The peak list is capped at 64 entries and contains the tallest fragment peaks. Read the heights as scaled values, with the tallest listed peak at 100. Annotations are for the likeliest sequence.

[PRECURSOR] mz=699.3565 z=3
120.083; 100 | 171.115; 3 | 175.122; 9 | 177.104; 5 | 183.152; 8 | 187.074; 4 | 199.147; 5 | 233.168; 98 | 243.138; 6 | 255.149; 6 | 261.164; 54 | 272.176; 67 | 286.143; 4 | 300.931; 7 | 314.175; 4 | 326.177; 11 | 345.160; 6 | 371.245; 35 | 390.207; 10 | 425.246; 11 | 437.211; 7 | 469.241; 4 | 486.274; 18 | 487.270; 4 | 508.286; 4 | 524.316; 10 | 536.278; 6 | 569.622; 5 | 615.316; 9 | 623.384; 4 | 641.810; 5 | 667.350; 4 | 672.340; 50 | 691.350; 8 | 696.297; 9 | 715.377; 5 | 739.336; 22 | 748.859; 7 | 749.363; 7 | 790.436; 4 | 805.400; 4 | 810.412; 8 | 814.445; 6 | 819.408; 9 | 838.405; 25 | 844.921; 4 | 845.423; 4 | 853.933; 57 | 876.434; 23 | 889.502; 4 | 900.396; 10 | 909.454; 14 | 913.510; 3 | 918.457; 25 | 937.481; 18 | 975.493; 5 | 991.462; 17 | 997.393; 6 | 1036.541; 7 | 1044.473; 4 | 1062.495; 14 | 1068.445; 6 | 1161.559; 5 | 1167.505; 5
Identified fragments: -
Best match: not identified

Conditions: Sample details: material: bacterial cells; medium: meat simulation medium; time: exponential growth phase. Protein cleavage by trypsin. The measurements used Q Exactive HF-X as the mass spectrometer and HCD for fragmentation.